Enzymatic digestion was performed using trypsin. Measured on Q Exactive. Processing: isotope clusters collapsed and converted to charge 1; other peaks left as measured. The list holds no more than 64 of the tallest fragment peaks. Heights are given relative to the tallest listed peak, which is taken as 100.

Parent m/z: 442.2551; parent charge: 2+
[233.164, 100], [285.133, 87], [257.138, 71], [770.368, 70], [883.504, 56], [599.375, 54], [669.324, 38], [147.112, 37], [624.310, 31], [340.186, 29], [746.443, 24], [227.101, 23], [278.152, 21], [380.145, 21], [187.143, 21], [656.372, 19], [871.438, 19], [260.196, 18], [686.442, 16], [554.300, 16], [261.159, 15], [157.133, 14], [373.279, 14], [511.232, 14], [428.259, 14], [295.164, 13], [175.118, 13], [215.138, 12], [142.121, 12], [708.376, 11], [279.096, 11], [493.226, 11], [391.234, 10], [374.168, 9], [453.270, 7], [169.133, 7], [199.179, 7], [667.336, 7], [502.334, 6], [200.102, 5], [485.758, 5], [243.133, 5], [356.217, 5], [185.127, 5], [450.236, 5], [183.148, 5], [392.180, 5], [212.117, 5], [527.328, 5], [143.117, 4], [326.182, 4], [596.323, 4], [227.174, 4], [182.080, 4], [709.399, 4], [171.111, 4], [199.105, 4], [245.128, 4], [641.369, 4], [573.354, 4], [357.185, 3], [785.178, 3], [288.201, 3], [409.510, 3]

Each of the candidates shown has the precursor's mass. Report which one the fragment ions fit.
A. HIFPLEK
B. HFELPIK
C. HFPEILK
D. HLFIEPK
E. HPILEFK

It's C: HFPEILK. In terms of matched b and y ions, the counts are 2 for A, 6 for B, 8 for C, 2 for D and 2 for E.

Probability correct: 0.99
Marked peaks:
mz,ion
147.112,y1+
260.196,y2+
373.279,y3+
599.375,y5+
746.443,y6+
285.133,b2+
511.232,b4+
624.310,b5+
257.138,a2+
883.504,prec+
340.186,int PEI
356.217,int EIL
374.168,int FPE
453.270,int PEIL